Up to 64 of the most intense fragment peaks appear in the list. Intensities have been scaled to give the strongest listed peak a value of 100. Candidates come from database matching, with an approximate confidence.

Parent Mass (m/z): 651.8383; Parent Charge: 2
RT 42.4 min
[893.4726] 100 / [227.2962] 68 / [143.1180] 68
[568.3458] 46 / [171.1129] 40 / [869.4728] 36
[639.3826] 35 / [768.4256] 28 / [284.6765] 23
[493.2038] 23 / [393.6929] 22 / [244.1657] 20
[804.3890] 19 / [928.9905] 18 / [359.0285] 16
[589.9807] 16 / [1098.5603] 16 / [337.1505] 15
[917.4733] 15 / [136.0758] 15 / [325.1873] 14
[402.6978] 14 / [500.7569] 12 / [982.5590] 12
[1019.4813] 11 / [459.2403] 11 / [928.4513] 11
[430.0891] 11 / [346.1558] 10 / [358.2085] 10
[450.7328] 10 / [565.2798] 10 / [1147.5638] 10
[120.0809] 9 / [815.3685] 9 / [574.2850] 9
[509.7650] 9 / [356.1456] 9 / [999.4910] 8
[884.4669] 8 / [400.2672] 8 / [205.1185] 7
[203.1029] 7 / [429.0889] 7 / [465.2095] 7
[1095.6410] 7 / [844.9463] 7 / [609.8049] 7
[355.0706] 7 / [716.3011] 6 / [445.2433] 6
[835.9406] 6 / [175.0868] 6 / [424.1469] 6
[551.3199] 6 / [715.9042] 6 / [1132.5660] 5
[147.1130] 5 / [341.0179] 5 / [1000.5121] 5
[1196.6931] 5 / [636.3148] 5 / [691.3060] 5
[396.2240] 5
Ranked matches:
  GILGYTEHQVVS (50%)
Peak labels:
143.1180: a2
171.1129: b2
1098.5603: b10
136.0758: imm Y
1019.4813: y9
999.4910: b9
205.1185: y2
1132.5660: y10

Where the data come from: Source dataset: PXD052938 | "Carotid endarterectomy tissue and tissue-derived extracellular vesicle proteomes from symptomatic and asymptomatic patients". Sampled organism(s): Homo sapiens. Digestion enzyme: trypsin. Acquisition details: instrument Orbitrap Exploris 480, fragmentation HCD.